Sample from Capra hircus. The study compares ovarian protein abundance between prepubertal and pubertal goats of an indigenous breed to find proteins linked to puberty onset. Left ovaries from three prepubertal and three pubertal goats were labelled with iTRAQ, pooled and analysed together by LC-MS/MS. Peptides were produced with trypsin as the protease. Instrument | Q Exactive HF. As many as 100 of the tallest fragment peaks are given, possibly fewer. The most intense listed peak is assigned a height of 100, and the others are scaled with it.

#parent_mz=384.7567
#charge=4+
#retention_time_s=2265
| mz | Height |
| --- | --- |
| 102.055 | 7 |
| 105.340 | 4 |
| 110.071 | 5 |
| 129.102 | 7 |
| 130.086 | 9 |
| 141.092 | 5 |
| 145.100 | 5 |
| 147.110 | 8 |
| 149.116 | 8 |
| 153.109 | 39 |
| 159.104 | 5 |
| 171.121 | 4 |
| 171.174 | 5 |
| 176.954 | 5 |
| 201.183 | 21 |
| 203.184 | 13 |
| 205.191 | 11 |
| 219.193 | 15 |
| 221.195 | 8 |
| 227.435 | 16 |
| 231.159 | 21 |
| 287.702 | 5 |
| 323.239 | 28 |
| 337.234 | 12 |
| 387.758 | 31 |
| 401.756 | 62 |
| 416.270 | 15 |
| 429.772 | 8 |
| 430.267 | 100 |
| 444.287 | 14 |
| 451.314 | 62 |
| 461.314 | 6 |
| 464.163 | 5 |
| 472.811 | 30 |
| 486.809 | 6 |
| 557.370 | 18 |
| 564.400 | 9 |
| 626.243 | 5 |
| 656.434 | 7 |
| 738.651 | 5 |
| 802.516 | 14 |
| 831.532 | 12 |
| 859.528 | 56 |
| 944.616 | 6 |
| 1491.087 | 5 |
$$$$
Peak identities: 430.27 [b5^2], 451.31 [y1], 401.76 [b4^2], 859.53 [b5], 472.81 [y6-18^2], 231.16 [b1^2], 557.37 [b2-17], 802.52 [b4], 337.23 [b3^2], 831.53 [a5], 564.40 [y2], 102.06 [immonium E], 656.43 [b3-17], 944.62 [y6-18], 486.81 [b6^2], 461.31 [b1], 287.70 [b2^2]
Ranked matches: {"[iTRAQ8plex]-RIVEGILK[iTRAQ8plex]": "99%"}
Monoisotopic mass: 1535.0020 Da | Bonds covered: 7 of 7 | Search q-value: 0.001 | Measured neutral mass: 1534.998 Da